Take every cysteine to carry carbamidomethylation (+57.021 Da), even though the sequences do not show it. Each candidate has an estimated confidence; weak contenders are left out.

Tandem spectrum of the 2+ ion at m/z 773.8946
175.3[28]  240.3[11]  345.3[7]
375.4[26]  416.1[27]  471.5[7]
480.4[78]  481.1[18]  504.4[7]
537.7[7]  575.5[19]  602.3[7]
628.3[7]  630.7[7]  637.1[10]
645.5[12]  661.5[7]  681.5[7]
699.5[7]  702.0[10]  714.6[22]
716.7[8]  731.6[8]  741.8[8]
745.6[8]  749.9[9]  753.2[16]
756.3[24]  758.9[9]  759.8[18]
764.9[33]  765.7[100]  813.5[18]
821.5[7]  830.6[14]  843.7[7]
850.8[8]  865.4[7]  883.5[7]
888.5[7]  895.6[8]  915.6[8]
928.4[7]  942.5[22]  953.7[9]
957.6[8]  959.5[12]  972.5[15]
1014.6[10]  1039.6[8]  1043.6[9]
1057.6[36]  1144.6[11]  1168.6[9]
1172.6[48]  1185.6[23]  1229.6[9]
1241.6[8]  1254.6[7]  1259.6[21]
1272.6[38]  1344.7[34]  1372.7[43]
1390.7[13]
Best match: GSLSQDEVRAESIR (confidence 99%)
Modified residues: none
Chemical formula: C62H107N21O25
Calculated monoisotopic mass: 1545.7747 Da
Precursor error: -0.0 ppm
Backbone bonds with an ion: 13 of 13
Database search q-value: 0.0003
Protein: Synapsin-1 (SYN1, A0A6J0TY68)
Residues: 705-718
Protein's organism: Pogona vitticeps
Observed mass: 1545.775 Da
Order not fixed by the main ion series: none
Interpreted peaks: 175.3 [y1], 375.4 [y3], 504.4 [y4], 575.5 [y5], 731.6 [y6], 830.6 [y7], 416.1 [y7++], 959.5 [y8], 480.4 [y8++], 537.7 [y9++], 645.5 [y11++], 702.0 [y12++], 745.6 [y13++], 345.3 [b4], 972.5 [b9], 1043.6 [b10], 1172.6 [b11], 1259.6 [b12], 1372.7 [b13], 813.5 [y7-NH3], 942.5 [y8-NH3], 471.5 [y8-H2O++], 1057.6 [y9-NH3], 1185.6 [y10-NH3], 1272.6 [y11-NH3], 1241.6 [b12-H2O], 1144.6 [a11], 1344.7 [a13], 764.9 [prec-H2O++]

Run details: Taxon: Pogona vitticeps. Cleavage enzyme: trypsin. Measurements were performed with Orbitrap Fusion Lumos as the instrument. Fragment tolerance: 0.5 m/z.